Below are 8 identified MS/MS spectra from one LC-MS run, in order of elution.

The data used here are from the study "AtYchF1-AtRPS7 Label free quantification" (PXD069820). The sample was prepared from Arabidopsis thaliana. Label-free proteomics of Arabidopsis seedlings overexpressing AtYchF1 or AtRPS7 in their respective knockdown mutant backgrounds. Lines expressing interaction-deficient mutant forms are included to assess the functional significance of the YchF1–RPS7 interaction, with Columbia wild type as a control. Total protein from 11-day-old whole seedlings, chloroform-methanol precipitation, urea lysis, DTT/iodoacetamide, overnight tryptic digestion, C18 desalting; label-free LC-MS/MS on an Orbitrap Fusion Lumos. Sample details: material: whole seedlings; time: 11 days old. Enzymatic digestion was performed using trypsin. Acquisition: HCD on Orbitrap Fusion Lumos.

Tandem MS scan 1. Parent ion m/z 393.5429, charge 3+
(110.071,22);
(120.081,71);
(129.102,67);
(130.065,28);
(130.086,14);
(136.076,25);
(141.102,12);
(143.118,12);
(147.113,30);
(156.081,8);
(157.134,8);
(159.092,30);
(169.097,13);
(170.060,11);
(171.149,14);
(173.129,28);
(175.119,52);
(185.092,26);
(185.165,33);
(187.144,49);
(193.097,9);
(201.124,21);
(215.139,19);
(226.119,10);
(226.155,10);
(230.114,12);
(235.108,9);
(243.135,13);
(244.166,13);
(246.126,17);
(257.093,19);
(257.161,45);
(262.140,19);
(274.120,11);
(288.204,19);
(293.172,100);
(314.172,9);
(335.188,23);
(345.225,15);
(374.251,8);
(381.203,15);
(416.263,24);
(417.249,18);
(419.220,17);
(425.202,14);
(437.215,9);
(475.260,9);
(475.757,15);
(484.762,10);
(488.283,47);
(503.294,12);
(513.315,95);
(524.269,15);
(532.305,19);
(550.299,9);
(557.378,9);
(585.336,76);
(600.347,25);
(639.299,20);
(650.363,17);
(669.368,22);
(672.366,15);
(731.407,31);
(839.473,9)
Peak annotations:
mz,ion
175.119,y1
374.251,y3
503.294,y4
650.363,y5
215.139,b2
381.203,y6-NH3^2
187.144,a2
120.081,immonium F
Putative peptide: TLADQFEAKR
Estimated probability: 0.99
Modifications: none
Monoisotopic mass: 1177.6091 Da
Precursor error: -1.9 ppm
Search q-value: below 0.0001
Order not fixed by the main ion series: T1-L2, A3-Q5, A8-K9
Apparently also in the isolation window: LSPAELR/2 at m/z 393.23, with b2 201.124, y2 288.204, y3 417.249, y4 488.283, y5 585.336, y6 672.366

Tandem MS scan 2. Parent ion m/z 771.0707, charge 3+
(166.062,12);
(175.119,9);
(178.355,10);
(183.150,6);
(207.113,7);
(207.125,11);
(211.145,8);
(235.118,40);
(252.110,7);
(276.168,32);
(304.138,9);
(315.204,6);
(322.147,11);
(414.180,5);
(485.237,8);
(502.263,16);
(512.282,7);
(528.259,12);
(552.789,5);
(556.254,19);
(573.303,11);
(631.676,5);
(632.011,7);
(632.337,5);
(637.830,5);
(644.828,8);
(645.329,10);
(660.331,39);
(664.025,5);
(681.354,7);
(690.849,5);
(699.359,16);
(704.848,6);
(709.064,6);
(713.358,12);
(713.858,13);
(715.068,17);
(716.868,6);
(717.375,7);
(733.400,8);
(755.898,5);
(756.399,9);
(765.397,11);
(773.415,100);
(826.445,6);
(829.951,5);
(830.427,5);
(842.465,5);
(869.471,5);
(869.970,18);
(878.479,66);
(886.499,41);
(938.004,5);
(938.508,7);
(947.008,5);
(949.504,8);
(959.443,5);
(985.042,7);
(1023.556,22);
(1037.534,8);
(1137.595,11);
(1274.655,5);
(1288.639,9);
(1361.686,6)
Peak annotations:
mz,ion
175.119,y1
276.168,y2
502.263,y4
573.303,y5
660.331,y6
773.415,y7
886.499,y8
1023.556,y9
512.282,y9^2
1137.595,y10
1274.655,y11
637.830,y11^2
1361.686,y12
681.354,y12^2
716.868,y13^2
829.951,y15^2
878.479,y16^2
947.008,y17^2
664.025,y18^3
556.254,b5
1037.534,b10
1288.639,b12
644.828,b12^2
713.358,b13^2
826.445,b15^2
869.970,b16^2
485.237,y4-NH3
756.399,y7-NH3
869.471,y8-NH3
938.004,y17-H2O^2
938.508,y17-NH3^2
704.848,b13-NH3^2
207.113,a2
528.259,a5
765.397,prec-NH3^3
183.150,internal PI-CO
207.125,internal PH-CO
211.145,internal PI
235.118,internal PH
252.110,internal HN
645.329,b12^2 iso1
713.858,b13^2 iso1
717.375,y13^2 iso1
Putative peptide: YASPHPILASHNHILSAPETR
Estimated probability: 0.99
Modifications: none
Monoisotopic mass: 2310.1869 Da
Precursor error: +1.5 ppm
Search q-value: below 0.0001
Order not fixed by the main ion series: Y1-S3, P18-E19

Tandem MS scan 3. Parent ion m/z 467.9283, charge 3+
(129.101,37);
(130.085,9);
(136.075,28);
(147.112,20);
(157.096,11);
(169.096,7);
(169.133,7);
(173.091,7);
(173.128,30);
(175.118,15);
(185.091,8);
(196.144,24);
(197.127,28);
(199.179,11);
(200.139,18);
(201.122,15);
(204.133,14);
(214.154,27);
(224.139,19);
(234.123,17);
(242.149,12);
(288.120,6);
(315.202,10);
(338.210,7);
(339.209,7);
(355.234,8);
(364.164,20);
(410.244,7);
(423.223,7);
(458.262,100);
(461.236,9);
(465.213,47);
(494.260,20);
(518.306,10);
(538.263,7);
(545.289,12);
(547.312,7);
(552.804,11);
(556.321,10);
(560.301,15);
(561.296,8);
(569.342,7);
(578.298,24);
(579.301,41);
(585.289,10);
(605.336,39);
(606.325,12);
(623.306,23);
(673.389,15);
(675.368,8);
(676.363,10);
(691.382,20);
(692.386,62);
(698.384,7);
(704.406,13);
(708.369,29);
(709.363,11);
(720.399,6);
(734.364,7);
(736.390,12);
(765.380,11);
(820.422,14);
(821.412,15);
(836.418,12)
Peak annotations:
mz,ion
175.118,y1
518.306,y5
605.336,y6
704.406,y7
552.804,y11^2
185.091,b2
585.289,b6
157.096,a2
Putative peptide: SPITADIVSGASKR
Estimated probability: 0.90
Modifications: none
Monoisotopic mass: 1400.7623 Da
Precursor error: +0.5 ppm
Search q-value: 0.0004
Order not fixed by the main ion series: S1-P2, T4-D6, G10-K13

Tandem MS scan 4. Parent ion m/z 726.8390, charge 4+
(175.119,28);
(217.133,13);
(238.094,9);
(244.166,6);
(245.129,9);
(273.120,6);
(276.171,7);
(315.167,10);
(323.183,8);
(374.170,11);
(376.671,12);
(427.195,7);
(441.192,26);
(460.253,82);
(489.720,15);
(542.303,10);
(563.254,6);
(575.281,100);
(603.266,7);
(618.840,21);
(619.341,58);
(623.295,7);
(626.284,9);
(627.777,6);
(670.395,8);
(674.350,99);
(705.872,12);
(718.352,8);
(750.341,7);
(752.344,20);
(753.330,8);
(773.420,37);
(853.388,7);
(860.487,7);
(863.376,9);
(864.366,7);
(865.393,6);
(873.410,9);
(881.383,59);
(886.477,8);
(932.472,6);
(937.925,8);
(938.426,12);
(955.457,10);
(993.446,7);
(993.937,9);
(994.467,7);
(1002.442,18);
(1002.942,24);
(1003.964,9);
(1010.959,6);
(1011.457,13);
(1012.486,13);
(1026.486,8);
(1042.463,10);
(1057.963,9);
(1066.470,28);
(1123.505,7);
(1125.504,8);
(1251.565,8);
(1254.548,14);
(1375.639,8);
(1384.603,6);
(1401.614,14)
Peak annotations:
mz,ion
175.119,y1
460.253,y4
575.281,y5
674.350,y6
773.420,y7
1375.639,y12
1012.486,y17^2
718.352,y18^3
323.183,b3
623.295,b6
752.344,b7
376.671,b7^2
881.383,b8
441.192,b8^2
489.720,b9^2
1125.504,b10
563.254,b10^2
1254.548,b11
627.777,b11^2
1401.614,b12
937.925,b16^2
1002.442,b17^2
1066.470,b18^2
1251.565,b22^2
273.120,y2-NH3
955.457,y16-NH3^2
1003.964,y17-NH3^2
863.376,b8-H2O
1384.603,b12-NH3
993.446,b17-H2O^2
993.937,b17-NH3^2
1057.963,b18-NH3^2
853.388,a8
217.133,internal PF-CO
245.129,internal PF
276.171,internal FK
374.170,internal EPF
938.426,b16^2 iso1
1002.942,b17^2 iso1
Putative peptide: KGHGENEEPFEFKTDEEQVVDGLDR
Estimated probability: 0.99
Modifications: none
Monoisotopic mass: 2903.3210 Da
Precursor error: +2.0 ppm
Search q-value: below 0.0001
Order not fixed by the main ion series: K1-H3, G4-N6, T14-E16, L23-D24

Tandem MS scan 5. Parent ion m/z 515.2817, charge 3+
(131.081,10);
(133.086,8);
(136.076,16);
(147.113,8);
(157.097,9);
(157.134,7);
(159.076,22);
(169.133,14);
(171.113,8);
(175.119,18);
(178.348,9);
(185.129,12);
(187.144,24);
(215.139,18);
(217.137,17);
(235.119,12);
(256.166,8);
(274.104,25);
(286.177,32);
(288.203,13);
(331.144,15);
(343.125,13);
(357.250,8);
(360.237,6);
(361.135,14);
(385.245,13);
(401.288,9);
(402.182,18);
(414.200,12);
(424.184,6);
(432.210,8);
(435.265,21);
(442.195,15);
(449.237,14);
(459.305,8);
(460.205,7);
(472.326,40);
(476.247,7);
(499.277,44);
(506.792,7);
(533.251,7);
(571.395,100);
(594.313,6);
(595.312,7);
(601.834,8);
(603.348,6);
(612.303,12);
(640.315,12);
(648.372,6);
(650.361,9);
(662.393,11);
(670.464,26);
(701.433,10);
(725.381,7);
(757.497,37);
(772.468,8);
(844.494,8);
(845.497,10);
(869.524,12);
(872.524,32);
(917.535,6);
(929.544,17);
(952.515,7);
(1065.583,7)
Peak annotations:
mz,ion
147.113,y1
449.237,y5
612.303,y6
725.381,y7
952.515,y9
601.834,y11^2
650.361,y12^2
432.210,y5-NH3
217.137,a2
136.076,immonium Y
Putative peptide: IMPHLLNLYGSSAK
Estimated probability: 0.90
Modifications: none
Monoisotopic mass: 1542.8228 Da
Precursor error: +0.3 ppm
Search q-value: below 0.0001
Species: Arabidopsis thaliana
Order not fixed by the main ion series: I1-M2, H4-L5, L6-N7, G10-A13
Apparently also in the isolation window: TGDSVVALLR/2 at m/z 515.80, with b2 159.076, y1 175.119, b3 274.104, y2 288.203, b4 361.135, y3 401.288, b5 460.205, y4 472.326, y5 571.395, y6 670.464, y7 757.497, y8 872.524, y9 929.544

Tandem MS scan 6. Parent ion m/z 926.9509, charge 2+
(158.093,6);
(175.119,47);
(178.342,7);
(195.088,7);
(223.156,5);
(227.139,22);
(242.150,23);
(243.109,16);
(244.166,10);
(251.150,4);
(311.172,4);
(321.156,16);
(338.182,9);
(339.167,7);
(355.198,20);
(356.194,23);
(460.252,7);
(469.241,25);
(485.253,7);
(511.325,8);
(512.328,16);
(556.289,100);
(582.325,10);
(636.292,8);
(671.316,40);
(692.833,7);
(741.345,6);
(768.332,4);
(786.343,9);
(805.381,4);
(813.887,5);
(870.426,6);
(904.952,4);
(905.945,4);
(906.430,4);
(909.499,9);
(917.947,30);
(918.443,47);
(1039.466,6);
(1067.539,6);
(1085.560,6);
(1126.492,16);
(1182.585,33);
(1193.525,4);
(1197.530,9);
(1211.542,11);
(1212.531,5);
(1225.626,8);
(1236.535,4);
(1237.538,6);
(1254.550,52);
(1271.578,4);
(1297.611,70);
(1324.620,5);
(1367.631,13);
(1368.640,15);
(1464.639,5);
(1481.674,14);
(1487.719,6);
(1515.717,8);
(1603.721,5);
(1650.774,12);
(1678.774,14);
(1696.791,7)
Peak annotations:
mz,ion
175.119,y1
338.182,y2
485.253,y3
556.289,y4
671.316,y5
786.343,y6
1271.578,y11
636.292,y11^2
692.833,y12^2
813.887,y14^2
870.426,y15^2
227.139,b2
355.198,b3
469.241,b4
582.325,b5
1182.585,b11
1297.611,b12
1368.640,b13
1515.717,b14
1678.774,b15
158.093,y1-NH3
321.156,y2-NH3
768.332,y6-H2O
1039.466,y8-NH3
1126.492,y9-NH3
1197.530,y10-NH3
1254.550,y11-NH3
1367.631,y12-NH3
1481.674,y13-NH3
741.345,y13-NH3^2
1487.719,a14
917.947,prec-H2O^2
918.443,prec-NH3^2
242.150,internal LQ
243.109,internal QN
356.194,internal LQN
Putative peptide: [+42.0106]-ALQNIGASNRDDAFYR
Estimated probability: 0.99
Modifications: acetylation on the N-terminus
Monoisotopic mass: 1851.8864 Da
Precursor error: +0.5 ppm
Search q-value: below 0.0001
Order not fixed by the main ion series: G6-R10

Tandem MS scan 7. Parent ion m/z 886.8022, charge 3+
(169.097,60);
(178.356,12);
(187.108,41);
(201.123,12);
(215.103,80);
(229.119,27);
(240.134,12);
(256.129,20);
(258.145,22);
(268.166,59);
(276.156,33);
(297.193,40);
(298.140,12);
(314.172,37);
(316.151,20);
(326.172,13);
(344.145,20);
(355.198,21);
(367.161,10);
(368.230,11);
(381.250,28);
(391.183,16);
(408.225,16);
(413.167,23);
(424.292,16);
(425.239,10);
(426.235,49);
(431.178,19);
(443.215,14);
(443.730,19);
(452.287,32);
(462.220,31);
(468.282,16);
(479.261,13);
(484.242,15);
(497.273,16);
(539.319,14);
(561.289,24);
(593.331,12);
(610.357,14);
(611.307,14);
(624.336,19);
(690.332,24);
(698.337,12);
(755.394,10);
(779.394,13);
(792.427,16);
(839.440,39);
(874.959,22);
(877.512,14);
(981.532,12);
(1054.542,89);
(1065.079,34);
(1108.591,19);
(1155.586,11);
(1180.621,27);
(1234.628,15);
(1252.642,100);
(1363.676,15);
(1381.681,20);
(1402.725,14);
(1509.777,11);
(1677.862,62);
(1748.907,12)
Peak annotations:
mz,ion
276.156,y2
391.183,y3
462.220,y4
561.289,y5
690.332,y6
443.730,y8^2
1054.542,y10
1155.586,y11
1252.642,y12
1381.681,y13
1509.777,y14
755.394,y14^2
1677.862,y16
839.440,y16^2
1748.907,y17
874.959,y17^2
1065.079,y21^2
1108.591,y22^2
215.103,b2
314.172,b3
443.215,b4
698.337,b7
981.532,b10
258.145,y2-H2O
1234.628,y12-H2O
1363.676,y13-H2O
779.394,b8-H2O
187.108,a2
169.097,internal PA
201.123,internal VE-CO
229.119,internal VE
240.134,internal APA
256.129,internal SPA
268.166,internal PAV
297.193,internal PAK
298.140,internal VES-H2O
316.151,internal VES
326.172,internal PVE
344.145,internal DVE
355.198,internal KEP
368.230,internal APAK
381.250,internal PAVL
425.239,internal PVEV
426.235,internal PAKE
431.178,internal DVES
452.287,internal PAVLA
593.331,internal PAPVEV
611.307,internal PVEVAD
624.336,internal PAKEPT
Putative peptide: VDVESPAVLAPAKEPTPAPVEVADEK
Estimated probability: 0.99
Modifications: none
Monoisotopic mass: 2657.3800 Da
Precursor error: +1.8 ppm
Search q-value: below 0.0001
Species: Arabidopsis thaliana
Order not fixed by the main ion series: V1-D2, P6-A7, V8-L9, P11-A12, P17-A18, P19-V20, E25-K26

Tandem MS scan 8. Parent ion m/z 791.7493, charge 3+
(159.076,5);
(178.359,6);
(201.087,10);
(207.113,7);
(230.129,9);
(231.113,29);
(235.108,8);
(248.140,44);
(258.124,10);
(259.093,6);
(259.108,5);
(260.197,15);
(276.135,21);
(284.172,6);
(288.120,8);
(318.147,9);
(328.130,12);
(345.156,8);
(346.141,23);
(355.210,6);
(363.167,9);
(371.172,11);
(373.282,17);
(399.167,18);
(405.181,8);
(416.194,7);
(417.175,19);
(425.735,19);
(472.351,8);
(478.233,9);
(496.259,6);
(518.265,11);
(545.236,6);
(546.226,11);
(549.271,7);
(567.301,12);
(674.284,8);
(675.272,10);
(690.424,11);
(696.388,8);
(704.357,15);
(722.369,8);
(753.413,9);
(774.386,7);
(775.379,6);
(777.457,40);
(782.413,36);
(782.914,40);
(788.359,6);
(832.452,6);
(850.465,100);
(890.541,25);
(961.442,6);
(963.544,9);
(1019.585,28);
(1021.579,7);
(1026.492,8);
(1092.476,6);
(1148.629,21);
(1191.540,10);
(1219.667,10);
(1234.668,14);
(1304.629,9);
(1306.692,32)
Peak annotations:
mz,ion
284.172,y2
355.210,y3
696.388,y6
753.413,y7
850.465,y8
425.735,y8^2
963.544,y9
1234.668,y12
235.108,b2
549.271,b5
1026.492,b10
782.914,y15-NH3^2
832.452,y16-NH3^2
318.147,b3-H2O
774.386,b8-H2O
207.113,a2
496.259,internal PGPML
567.301,internal PGPMLA
Putative peptide: FSTNVSGVYAIGDVIPGPMLAHK
Estimated probability: 0.90
Modifications: none
Monoisotopic mass: 2372.2199 Da
Precursor error: +2.6 ppm
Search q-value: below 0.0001
Order not fixed by the main ion series: F1-S2, T3-V5, S6-A10, G12-V14, P18-L20, H22-K23